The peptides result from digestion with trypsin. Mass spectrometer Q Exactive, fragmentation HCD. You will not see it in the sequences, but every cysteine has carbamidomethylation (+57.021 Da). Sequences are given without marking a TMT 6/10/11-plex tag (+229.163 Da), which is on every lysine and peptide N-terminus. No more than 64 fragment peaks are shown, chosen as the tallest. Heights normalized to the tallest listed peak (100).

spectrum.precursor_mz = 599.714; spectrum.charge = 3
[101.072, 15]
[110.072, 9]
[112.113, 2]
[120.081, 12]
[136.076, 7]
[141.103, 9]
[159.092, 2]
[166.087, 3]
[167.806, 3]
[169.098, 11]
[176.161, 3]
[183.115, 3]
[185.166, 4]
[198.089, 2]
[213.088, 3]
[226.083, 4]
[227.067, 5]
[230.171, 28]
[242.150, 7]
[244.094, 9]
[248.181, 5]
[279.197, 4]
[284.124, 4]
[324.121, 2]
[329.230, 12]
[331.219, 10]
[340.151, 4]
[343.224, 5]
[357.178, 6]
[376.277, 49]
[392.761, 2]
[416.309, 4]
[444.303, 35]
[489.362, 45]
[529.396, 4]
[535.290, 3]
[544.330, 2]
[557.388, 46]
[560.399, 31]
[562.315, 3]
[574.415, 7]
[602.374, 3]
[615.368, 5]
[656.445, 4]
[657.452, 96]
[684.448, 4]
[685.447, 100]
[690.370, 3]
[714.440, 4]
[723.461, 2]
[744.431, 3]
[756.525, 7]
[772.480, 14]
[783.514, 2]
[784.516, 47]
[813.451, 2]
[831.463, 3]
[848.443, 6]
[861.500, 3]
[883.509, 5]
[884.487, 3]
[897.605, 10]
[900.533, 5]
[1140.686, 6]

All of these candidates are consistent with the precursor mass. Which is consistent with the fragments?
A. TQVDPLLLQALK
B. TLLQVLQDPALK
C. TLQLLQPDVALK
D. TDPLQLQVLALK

Option B: TLLQVLQDPALK.

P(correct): 99%
Ion assignments:
376.28	y1
489.36	y2
560.40	y3
657.45	y4
329.23	y4^2
772.48	y5
900.53	y6
331.22	b1
444.30	b2
557.39	b3
685.45	b4
784.52	b5
897.61	b6
1140.69	b8
883.51	y6-17
416.31	a2
529.40	a3
756.53	a5
141.10	int(PA-28)
169.10	int(PA)
213.09	int(DP)
242.15	int(LQ)
244.09	int(QD)
284.12	int(DPA)
357.18	int(LQD)
101.07	immonium Q
230.17	tag ion